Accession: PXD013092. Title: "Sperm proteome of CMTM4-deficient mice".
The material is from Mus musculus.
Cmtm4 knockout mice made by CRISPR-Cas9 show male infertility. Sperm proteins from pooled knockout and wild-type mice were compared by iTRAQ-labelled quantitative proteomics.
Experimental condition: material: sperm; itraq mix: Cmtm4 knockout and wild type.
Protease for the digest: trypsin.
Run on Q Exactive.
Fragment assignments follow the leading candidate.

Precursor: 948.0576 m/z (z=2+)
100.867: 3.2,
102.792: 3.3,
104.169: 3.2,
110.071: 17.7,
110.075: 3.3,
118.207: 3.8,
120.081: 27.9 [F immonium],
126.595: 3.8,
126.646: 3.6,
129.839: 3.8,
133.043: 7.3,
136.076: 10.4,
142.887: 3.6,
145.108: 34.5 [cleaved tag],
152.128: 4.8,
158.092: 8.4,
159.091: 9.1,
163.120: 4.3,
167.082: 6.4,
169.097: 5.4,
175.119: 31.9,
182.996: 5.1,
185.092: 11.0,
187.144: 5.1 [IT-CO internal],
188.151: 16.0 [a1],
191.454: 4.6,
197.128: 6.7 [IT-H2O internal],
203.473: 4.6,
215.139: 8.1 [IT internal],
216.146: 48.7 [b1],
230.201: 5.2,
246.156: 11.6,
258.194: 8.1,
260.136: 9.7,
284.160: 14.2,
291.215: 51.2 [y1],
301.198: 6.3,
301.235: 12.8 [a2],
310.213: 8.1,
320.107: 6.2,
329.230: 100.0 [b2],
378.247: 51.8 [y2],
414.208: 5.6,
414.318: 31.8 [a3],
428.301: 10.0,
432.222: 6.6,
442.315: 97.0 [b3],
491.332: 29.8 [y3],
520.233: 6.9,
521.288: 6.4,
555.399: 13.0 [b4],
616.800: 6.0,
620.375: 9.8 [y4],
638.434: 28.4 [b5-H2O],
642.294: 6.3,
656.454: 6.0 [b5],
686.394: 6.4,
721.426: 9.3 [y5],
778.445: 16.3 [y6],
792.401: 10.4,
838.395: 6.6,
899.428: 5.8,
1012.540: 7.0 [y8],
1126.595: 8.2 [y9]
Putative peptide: (+144.10)-ALIITLNSFGTELSK(+144.10) (confident)
Modified residues: an iTRAQ 4-plex tag on the N-terminus and an iTRAQ 4-plex tag on K15; Chemical formula: C81[13C]6H147N19[15N]2O25; Share of listed intensity explained: 67%; Species: Mus musculus; Precursor neutral mass: 1894.101 Da